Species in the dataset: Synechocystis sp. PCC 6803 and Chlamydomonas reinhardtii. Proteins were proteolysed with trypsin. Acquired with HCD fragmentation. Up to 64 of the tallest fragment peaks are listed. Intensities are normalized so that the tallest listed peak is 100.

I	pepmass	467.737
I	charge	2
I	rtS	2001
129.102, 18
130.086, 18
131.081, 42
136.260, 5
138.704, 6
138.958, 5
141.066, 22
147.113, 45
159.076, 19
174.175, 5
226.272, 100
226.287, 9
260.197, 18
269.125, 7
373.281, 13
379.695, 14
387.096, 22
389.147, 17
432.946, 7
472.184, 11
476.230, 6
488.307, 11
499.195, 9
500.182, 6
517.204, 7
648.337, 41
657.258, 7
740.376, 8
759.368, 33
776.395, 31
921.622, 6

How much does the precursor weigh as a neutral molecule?
First m/z − 1.00728, then × 2: 933.459 Da.

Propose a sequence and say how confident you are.
GTQC(+57.02)DLIK
Confidence: confident

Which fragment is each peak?
y1-H2O (129.102), y1-NH3 (130.086), a2 (131.081), b2-H2O (141.066), y1 (147.113), b2 (159.076), y2 (260.197), b3-H2O (269.125), y3 (373.281), y6-H2O²⁺ (379.695), int C(+57.02)DL (389.147), y4 (488.307), int QC(+57.02)DL (517.204), y5 (648.337), y6-NH3 (759.368), y6 (776.395)

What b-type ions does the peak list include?
b2.

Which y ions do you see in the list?
y1, y2, y3, y4, y5 and y6.

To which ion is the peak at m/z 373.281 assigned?
Ion: y3. m/z: 373.281. Corresponds to the last 3 residues (LIK), charge 1+.